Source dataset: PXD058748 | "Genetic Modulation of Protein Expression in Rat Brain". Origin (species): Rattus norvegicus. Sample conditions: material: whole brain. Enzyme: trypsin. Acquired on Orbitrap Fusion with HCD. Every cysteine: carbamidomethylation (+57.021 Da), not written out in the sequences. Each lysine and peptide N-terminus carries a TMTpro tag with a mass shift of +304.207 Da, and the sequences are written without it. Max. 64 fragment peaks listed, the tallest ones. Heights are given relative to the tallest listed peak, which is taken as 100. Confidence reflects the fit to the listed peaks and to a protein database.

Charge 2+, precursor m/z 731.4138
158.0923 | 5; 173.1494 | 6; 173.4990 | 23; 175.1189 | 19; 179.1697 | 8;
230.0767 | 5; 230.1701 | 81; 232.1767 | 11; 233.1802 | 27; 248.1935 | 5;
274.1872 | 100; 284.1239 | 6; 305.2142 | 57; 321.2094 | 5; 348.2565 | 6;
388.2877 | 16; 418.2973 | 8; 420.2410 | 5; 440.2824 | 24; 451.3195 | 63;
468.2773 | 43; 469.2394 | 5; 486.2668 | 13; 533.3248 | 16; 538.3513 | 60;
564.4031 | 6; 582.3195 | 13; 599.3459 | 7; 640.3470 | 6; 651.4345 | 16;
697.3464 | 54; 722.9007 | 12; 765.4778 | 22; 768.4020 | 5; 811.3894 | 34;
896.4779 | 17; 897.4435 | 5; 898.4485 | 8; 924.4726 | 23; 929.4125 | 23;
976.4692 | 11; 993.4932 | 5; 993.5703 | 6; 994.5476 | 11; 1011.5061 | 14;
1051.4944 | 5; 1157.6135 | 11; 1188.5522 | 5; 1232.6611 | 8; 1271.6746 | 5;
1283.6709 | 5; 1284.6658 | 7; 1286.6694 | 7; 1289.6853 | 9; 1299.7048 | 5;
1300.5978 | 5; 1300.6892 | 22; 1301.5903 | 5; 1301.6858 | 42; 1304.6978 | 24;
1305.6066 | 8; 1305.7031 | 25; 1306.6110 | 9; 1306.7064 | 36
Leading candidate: YNDNLSK
Reliability: secure
Modifications: only the fixed ones
Molecular formula: C52[13C]14H106N12[15N]4O20
Monoisotopic mass: 1460.8120 Da
Precursor mass error: +0.7 ppm
Matched intensity: 40%
Cleavages seen: 6 of 6
From protein: Citron rho-interacting kinase (Cit, E9PSL7)
Precursor neutral mass: 1460.813 Da
Stretches of unproven order: none
Peak labels:
* 451.3195 = y1
* 538.3513 = y2
* 651.4345 = y3
* 765.4778 = y4
* 994.5476 = y6
* 468.2773 = b1
* 582.3195 = b2
* 697.3464 = b3
* 811.3894 = b4
* 924.4726 = b5
* 1011.5061 = b6
* 993.4932 = b6-H2O
* 440.2824 = a1
* 896.4779 = a5
* 722.9007 = p-NH3 2+
* 305.2142 = tag ion